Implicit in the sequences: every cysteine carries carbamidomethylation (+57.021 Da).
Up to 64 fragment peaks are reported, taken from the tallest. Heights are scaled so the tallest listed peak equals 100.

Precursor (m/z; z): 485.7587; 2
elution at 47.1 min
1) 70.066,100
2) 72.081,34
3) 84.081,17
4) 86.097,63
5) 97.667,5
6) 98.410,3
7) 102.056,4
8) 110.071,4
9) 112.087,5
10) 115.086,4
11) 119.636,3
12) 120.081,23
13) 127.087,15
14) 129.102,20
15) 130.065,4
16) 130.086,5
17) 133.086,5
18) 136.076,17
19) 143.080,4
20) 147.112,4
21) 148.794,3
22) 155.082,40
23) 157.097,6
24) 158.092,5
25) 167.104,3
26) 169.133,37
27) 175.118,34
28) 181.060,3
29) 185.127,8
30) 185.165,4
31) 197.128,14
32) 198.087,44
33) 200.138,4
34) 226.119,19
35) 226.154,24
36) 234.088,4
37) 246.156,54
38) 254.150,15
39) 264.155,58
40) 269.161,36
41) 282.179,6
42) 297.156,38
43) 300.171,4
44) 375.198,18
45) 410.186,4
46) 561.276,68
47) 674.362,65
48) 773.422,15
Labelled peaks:
70.066 → imm. P
72.081 → imm. V
86.097 → imm. L/I
102.056 → imm. E
112.087 → imm. R-NH3
158.092 → y_1-NH3
169.133 → internal PV-CO
175.118 → y_1
197.128 → internal PV
198.087 → b_2
246.156 → y_2
269.161 → a_3
297.156 → b_3
300.171 → internal LW
375.198 → y_3
561.276 → y_4
674.362 → y_5
773.422 → y_6
Possible identities:
1) [Carbamyl]-GPVLWEAR	99%
Elemental formula: C44H67N13O12
Error: -0.4 ppm
Protein: Nurim (NRM, Q8IXM6)

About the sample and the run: The origin of the sample is Homo sapiens. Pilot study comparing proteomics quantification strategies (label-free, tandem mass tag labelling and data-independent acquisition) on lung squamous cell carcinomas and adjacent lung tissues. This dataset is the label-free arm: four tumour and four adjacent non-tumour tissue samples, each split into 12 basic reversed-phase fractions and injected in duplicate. The sample: material: lung tissue; clinical group: lung squamous cell carcinoma tumor; method: label-free LC-MS/MS, Q Exactive, basic reversed-phase fractionation; fraction: bRPLC fraction 01. Digested with trypsin. The method of fragmentation was HCD.